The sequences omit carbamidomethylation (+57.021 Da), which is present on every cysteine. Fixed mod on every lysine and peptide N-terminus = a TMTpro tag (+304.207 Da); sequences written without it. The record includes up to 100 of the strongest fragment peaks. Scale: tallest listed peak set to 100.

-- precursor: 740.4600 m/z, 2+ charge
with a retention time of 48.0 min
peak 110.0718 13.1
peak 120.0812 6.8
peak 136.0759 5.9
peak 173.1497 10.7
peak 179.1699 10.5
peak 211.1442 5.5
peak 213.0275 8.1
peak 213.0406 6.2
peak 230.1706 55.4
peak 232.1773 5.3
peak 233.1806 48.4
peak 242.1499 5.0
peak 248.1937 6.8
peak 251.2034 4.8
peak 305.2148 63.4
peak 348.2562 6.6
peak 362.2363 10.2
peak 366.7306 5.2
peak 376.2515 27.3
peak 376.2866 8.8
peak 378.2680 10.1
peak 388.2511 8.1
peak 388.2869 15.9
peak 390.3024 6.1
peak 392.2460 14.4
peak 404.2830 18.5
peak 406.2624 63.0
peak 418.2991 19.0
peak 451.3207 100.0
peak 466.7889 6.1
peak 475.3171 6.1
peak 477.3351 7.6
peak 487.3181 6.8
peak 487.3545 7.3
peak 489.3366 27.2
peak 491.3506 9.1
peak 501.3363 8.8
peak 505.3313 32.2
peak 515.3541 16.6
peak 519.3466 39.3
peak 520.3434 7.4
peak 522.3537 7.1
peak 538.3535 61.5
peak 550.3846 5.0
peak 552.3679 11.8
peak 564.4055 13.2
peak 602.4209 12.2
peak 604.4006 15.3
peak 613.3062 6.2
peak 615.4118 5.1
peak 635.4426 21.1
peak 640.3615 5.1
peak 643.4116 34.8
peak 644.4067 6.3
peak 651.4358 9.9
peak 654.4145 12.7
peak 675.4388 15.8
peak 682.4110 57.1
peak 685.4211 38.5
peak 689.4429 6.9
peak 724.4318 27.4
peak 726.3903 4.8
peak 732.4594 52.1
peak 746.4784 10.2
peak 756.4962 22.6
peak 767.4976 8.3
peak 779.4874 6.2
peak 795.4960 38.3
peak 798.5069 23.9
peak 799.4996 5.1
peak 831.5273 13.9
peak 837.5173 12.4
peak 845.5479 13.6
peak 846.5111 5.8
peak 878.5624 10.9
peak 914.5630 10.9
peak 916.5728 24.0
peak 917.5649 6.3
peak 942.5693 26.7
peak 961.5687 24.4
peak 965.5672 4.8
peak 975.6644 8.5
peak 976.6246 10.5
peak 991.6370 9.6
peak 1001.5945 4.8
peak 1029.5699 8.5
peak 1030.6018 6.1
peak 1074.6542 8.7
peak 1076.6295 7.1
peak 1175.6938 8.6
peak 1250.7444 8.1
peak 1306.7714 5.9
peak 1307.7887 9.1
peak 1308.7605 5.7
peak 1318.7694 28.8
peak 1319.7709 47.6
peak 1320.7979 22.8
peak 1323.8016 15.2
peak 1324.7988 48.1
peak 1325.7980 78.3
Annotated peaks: y1 = 451.3207 | y2 = 538.3535 | y3 = 685.4211 | y4 = 798.5069 | y5 = 961.5687 | y6 = 1074.6542 | b1 = 406.2624 | b2 = 519.3466 | b3 = 682.4110 | b4 = 795.4960 | b5 = 942.5693 | y2-H2O = 520.3434 | b2-H2O = 501.3363 | a1 = 378.2680 | a2 = 491.3506 | a3 = 654.4145 | a4 = 767.4976 | a5 = 914.5630 | imm. F = 120.0812 | imm. Y = 136.0759 | cleaved tag = 305.2148
Putative peptide: TIYLFSK
Conf.: confident
Other contenders: none close
Chemical formula: C59[13C]14H116N10[15N]4O17
Calculated monoisotopic mass: 1478.8994 Da
Mass error: +4.1 ppm
Share of listed intensity explained: 35%
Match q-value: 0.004
Protein: Methylcrotonoyl-CoA carboxylase subunit alpha, mitochondrial (MCCC1, Q96RQ3)
Residues: 617-623
Species: Homo sapiens
Peptide ends: one end was not made by the enzyme
Residues whose order the peaks leave open: none

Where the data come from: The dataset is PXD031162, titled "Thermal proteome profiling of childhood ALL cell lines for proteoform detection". The sample was sourced from Homo sapiens. Recorded for this sample: material: cells; health: childhood B cell precursor acute lymphoblastic leukemia; extract: soluble protein after heat treatment; fraction: 56. The enzyme used for digestion was trypsin. Instrument: Q Exactive HF (fragmentation by HCD).